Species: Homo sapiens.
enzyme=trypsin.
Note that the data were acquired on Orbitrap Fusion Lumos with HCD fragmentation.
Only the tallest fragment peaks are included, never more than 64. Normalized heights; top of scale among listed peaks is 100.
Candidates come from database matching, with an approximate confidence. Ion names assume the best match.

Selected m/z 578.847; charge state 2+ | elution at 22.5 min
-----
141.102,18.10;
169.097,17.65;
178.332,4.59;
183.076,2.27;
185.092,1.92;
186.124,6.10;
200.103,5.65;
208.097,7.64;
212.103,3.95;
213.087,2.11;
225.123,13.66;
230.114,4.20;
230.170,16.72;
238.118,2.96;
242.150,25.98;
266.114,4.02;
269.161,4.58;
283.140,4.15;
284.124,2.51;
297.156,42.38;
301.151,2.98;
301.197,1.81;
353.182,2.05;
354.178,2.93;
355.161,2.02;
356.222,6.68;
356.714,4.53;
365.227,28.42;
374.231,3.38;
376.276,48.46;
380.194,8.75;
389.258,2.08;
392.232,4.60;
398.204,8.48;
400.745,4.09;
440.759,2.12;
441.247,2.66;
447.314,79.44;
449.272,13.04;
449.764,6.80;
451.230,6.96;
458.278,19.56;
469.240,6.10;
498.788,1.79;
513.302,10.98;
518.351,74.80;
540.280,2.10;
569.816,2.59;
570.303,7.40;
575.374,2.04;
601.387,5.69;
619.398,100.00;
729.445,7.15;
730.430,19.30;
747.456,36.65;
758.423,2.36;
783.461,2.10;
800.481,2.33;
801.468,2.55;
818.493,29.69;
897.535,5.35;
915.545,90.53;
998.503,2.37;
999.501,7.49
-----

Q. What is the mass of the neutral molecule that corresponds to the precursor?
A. By the relation M = (m/z − 1.00728) × 2, M is 1155.679 Da.

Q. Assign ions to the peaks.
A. y1 = 376.276, y2 = 447.314, y3 = 518.351, y4 = 619.398, y5 = 747.456, y5^2 = 374.231, y6 = 818.493, y7 = 915.545, y7^2 = 458.278, b2 = 242.150, y4-H2O = 601.387, y4-H2O^2 = 301.197, y5-H2O = 729.445, y5-NH3 = 730.430, y5-H2O^2 = 365.227, y6-H2O = 800.481, y6-NH3 = 801.468, y6-H2O^2 = 400.745, y7-H2O = 897.535, y7-H2O^2 = 449.272, y7-NH3^2 = 449.764, y8-H2O^2 = 513.302, b2-NH3 = 225.123, b4-H2O = 392.232, int. PA-CO = 141.102, int. PA = 169.097, int. AQ = 200.103, int. QT-H2O = 212.103, int. QT = 230.114, int. AQT-H2O = 283.140, int. QPA = 297.156, int. AQT = 301.151, int. PAQT = 398.204, int. PAQTA = 469.240, int. PAQTAA = 540.280, intact tag = 230.170

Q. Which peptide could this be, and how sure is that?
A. LQPAQTAAK(+229.16)
Probability correct: 99%

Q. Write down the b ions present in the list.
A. b2.

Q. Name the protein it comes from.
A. Alkaline phosphatase, placental type (ALPP, P05187), residues 48 to 56 (shared; other genes: 1).

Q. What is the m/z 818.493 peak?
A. The peak at m/z 818.493 belongs to y6, i.e. the last 6 residues (AQTAAK), charge 1+.